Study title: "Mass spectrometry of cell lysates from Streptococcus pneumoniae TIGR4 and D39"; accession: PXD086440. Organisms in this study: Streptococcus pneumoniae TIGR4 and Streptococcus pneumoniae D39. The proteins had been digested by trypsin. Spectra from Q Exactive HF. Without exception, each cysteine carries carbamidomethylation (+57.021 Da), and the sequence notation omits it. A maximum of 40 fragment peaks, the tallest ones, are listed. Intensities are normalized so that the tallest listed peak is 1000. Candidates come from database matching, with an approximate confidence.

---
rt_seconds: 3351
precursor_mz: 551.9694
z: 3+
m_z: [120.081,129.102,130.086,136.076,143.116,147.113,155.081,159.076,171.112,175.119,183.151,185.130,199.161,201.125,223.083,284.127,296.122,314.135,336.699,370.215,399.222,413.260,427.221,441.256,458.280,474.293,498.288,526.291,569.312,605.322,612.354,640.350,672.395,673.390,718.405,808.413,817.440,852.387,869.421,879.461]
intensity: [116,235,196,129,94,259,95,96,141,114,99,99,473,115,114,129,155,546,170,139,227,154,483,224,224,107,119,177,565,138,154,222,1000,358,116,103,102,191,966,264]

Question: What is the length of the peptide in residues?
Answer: 15 residues.

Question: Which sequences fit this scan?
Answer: RVNAQANDIPTDLVK
Confidence in the match: firm
Could also be: nothing close

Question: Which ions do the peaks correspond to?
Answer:
* 147.11 = y1
* 474.29 = y4
* 672.40 = y6
* 336.70 = y6++
* 370.22 = b3
* 441.26 = b4
* 569.31 = b5
* 640.35 = b6
* 869.42 = b8
* 129.10 = y1-H2O
* 130.09 = y1-NH3
* 120.08 = b2-NH3++
* 852.39 = b8-NH3
* 413.26 = a4
* 612.35 = a6
* 296.12 = int PTD-H2O
* 314.14 = int PTD
* 427.22 = int DIPT

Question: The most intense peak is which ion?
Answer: The signal at m/z 672.395 is annotated y6: the last 6 residues (PTDLVK), charge 1+.

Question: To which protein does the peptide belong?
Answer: Penicillin-binding protein 1A (ponA, Q04707, Streptococcus pneumoniae), residues 71 to 85.

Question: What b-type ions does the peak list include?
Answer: b3, b4, b5, b6 and b8.

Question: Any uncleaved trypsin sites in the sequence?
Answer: Yes: after R1 (1 in all).